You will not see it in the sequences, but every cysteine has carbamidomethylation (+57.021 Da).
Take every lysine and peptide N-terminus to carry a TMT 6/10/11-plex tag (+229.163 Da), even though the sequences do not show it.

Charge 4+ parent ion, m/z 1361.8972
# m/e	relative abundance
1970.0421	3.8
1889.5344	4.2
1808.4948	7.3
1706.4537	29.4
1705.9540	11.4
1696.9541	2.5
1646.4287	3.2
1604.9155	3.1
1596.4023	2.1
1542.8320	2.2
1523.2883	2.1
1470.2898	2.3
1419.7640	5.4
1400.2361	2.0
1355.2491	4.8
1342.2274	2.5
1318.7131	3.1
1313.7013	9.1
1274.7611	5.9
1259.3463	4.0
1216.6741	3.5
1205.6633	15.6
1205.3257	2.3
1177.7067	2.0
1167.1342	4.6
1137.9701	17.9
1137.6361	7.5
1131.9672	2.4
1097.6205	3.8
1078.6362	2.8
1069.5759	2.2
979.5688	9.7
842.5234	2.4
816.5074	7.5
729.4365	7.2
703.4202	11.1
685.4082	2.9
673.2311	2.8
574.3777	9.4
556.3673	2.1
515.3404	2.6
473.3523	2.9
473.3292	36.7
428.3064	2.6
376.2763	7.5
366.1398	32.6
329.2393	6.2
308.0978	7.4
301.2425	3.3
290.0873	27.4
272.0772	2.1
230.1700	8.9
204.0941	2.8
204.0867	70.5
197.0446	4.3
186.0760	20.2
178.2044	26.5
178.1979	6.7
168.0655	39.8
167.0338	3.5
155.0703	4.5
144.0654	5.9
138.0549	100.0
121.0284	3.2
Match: VVSVDISFRPLN[+2236.7623]ETFPVVYIETPK (90%)
PTMs: an N-glycan of composition HexNAc4Hex5NeuGc2 on N12
Precursor error: -0.4 ppm
Explained intensity: 77%
Protein match: Pregnancy zone protein (Pzp, Q61838)
Species: Mus musculus
Measured neutral mass: 5443.560 Da
Fragment matches:
| m/z | ion |
|---|---|
| 138.0549 | oxonium HexNAc fragment |
| 144.0654 | oxonium HexNAc fragment |
| 168.0655 | oxonium HexNAc-2H2O |
| 186.0760 | oxonium HexNAc-H2O |
| 204.0867 | oxonium HexNAc |
| 230.1700 | cleaved tag |
| 290.0873 | oxonium NeuGc-H2O |
| 301.2425 | a1+ |
| 308.0978 | oxonium NeuGc |
| 329.2393 | b1+ |
| 366.1398 | oxonium HexHexNAc |
| 376.2763 | y1+ |
| 428.3064 | b2+ |
| 473.3292 | y2+ |
| 515.3404 | b3+ |
| 556.3673 | y3-H2O+ |
| 574.3777 | y3+ |
| 685.4082 | y4-H2O+ |
| 703.4202 | y4+ |
| 729.4365 | b5+ |
| 816.5074 | y5+ |
| 842.5234 | b6+ |
| 979.5688 | y6+ |
| 1078.6362 | y7+ |
| 1137.6361 | Y1+++ |
| 1137.9701 | Y1+++ isotope |
| 1177.7067 | y8+ |
| 1205.3257 | Y2+++ |
| 1259.3463 | Y3+++ |
| 1274.7611 | y9+ |
| 1705.9540 | Y1++ |
| 1706.4537 | Y1++ isotope |

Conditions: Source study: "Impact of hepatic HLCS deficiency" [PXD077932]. Source species: Mus musculus. Conditions of this sample: run type: fraction series; material: liver; genotype: Hlcs floxed; time: 24 h fasted; tmt mix: eGFP-injected control and iCre-injected Hlcs liver knockout; fraction: 10. Protease: trypsin. Recorded with HCD fragmentation (instrument: Orbitrap Fusion Lumos).